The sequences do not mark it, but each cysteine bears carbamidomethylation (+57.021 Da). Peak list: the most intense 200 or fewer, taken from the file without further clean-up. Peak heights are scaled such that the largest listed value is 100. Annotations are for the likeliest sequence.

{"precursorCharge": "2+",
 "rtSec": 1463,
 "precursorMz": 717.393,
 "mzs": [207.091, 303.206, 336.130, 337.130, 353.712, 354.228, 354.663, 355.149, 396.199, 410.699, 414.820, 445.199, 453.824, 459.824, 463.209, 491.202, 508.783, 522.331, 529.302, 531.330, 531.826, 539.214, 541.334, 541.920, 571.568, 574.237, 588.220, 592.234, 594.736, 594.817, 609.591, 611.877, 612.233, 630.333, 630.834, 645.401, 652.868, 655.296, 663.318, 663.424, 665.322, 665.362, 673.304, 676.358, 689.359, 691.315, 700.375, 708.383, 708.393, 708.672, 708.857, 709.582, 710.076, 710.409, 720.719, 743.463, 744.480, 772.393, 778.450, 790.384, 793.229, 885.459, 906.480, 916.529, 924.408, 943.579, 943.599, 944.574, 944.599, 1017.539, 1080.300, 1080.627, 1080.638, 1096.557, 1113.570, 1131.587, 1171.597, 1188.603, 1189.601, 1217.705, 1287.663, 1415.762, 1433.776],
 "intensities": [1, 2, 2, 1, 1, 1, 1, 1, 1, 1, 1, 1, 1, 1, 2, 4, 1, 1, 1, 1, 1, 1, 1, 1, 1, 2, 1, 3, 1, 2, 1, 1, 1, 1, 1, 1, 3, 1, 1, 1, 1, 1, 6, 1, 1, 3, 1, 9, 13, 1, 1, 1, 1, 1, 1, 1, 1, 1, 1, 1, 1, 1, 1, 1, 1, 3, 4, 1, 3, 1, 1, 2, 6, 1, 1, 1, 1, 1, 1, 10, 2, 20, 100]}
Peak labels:
303.206  y3
743.463  y7
943.579  y9
1080.638  y10
1217.705  y11
652.868  y12(2+)
491.202  b4
691.315  b6
790.384  b7
508.783  b9(2+)
1131.587  b10
1188.603  b11
1287.663  b12
531.826  y10-18(2+)
336.130  b3-18
574.237  b5-18
673.304  b6-18
885.459  b8-18
1113.570  b10-18
663.318  a6
708.383  parent-18(2+)
1433.776  parent
944.574  y9 iso1
1189.601  b11 iso1
Suggested sequence: ESHHTVVLIDGVK
Match probability: 99%
Other contenders: none in contention
Modified residues: none | Theoretical neutral mass: 1432.7674 Da | Share of listed intensity explained: 65% | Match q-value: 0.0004 | Protein: Vitamin B12 receptor (CCNA_01826, A0A0H3C7I0) | Protein positions: 108-120 | Precursor neutral mass: 1432.771 Da

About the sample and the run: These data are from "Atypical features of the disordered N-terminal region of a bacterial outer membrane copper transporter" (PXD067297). Species of origin: Caulobacter vibrioides NA1000. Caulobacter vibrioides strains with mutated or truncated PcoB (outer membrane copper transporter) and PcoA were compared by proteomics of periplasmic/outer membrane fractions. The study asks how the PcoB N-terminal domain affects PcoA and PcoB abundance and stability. Sample details: strain: NA1000; medium: PYE. The peptides result from digestion with trypsin. Analysis was carried out on timsTOF Pro.